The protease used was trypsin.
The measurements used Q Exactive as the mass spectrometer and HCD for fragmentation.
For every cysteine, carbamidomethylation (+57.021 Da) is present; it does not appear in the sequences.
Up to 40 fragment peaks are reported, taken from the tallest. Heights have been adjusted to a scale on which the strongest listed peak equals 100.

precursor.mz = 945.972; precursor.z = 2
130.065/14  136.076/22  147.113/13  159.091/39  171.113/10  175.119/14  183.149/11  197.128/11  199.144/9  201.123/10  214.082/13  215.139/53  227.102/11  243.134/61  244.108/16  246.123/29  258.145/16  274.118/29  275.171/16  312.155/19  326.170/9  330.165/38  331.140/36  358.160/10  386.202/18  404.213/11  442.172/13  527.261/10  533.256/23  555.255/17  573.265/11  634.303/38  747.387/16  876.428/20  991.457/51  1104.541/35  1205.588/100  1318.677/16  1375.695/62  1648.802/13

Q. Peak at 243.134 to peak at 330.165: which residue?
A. The gap equals 87.031 and corresponds to serine (S), which has a residue mass of 87.032.

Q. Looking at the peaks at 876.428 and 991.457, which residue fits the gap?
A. The gap is 115.029, which matches aspartate (D), residue mass 115.027.

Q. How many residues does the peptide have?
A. Length: 16 residues.

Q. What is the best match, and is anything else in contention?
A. LESWGITIDELTEEQK (firm, 99%)

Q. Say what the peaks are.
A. [(147.113, "y1"), (275.171, "y2"), (404.213, "y3"), (533.256, "y4"), (634.303, "y5"), (747.387, "y6"), (876.428, "y7"), (991.457, "y8"), (1104.541, "y9"), (1205.588, "y10"), (1318.677, "y11"), (1375.695, "y12"), (1648.802, "y14"), (243.134, "b2"), (330.165, "b3"), (573.265, "b5"), (258.145, "y2-NH3"), (386.202, "y3-H2O"), (312.155, "b3-H2O"), (555.255, "b5-H2O"), (215.139, "a2"), (171.113, "int. GI"), (244.108, "int. WG"), (246.123, "int. SW-CO"), (274.118, "int. SW"), (331.140, "int. SWG"), (358.160, "int. IDE"), (159.091, "W immonium")]